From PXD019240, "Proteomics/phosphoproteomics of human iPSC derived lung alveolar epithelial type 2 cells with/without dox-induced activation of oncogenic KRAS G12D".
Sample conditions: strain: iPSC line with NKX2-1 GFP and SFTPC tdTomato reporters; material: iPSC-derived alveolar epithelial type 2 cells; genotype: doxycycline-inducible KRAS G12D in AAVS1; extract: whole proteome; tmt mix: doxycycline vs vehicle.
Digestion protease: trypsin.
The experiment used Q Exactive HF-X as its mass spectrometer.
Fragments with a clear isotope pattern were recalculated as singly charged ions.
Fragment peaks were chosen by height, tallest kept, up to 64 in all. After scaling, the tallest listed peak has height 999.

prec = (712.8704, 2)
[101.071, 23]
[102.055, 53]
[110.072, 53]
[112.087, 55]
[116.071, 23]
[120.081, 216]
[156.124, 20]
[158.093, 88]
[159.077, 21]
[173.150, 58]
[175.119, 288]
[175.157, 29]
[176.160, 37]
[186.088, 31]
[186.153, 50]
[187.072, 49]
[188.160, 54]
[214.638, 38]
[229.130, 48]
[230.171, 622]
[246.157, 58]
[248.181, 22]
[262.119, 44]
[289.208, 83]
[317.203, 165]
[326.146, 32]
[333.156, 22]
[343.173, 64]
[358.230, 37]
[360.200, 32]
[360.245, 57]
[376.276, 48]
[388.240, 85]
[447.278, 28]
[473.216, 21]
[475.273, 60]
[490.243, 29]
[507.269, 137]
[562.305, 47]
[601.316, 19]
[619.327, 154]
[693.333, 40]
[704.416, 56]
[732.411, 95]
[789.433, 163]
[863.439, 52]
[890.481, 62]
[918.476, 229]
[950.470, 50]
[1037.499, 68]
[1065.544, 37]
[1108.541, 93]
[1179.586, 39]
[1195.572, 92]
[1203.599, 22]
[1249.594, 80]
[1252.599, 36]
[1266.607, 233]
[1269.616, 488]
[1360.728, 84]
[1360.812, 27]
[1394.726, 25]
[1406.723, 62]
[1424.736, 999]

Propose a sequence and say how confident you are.
[TMT6plex]-SASSGLGEFNAR, probability 99%

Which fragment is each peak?
1424.736 [prec]; 230.171 [intact tag]; 175.119 [y1]; 918.476 [b8]; 120.081 [imm(F)]; 317.203 [b1]; 789.433 [b7]; 619.327 [b5]; 507.269 [y4]; 732.411 [b6]; 1108.541 [y11]; 158.093 [y1-NH3]; 388.240 [b2]; 289.208 [a1]; 1037.499 [y10]; 343.173 [y3-NH3]; 890.481 [a8]; 475.273 [b3]; 246.157 [y2]; 360.245 [a2]; 704.416 [a6]; 112.087 [imm(R-NH3)]; 102.055 [imm(E)]; 863.439 [y8]; 950.470 [y9]; 187.072 [int(GE)]; 229.130 [y2-NH3]; 562.305 [b4]; 262.119 [int(FN)]; 693.333 [y6]; 1179.586 [b10]; 1065.544 [b9]; 360.200 [y3]; 186.088 [int(NA)]; 490.243 [y4-NH3]; 447.278 [a3]; 333.156 [int(FNA)]; 159.077 [int(AS)]; 601.316 [b5-H2O]

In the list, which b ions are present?
b1, b2, b3, b4, b5, b6, b7, b8, b9 and b10.